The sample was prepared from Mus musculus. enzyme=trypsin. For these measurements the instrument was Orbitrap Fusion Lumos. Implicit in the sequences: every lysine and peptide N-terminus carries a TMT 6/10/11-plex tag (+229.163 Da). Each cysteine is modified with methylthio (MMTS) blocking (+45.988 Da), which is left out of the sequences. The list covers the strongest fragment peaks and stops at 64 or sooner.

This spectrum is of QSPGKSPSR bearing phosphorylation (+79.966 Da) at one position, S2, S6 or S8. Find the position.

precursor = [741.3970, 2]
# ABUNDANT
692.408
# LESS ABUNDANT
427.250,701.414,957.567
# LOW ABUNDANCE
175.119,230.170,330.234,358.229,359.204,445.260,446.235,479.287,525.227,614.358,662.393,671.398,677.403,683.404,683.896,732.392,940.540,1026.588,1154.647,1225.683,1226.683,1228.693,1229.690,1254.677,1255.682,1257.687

Ion(s) y4 at 446.235, y7^2 at 479.287 and y7 at 957.567: match for S2, no match for S6. S2, not S8, is consistent with y4 at 446.235, y7^2 at 479.287 and y7 at 957.567. The modification resides on S2; written in full, QS[+79.9663]PGKSPSR.

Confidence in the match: 0.99
Explained peaks: 175.119 is y1 | 359.204 is y3 | 446.235 is y4 | 957.567 is y7 | 479.287 is y7^2 | 358.229 is b1 | 525.227 is b2 | 940.540 is y7-NH3 | 1026.588 is y8-H3PO4 | 427.250 is b2-H3PO4 | 330.234 is a1 | 692.408 is p-H3PO4^2 | 732.392 is p-H2O^2 | 230.170 is whole tag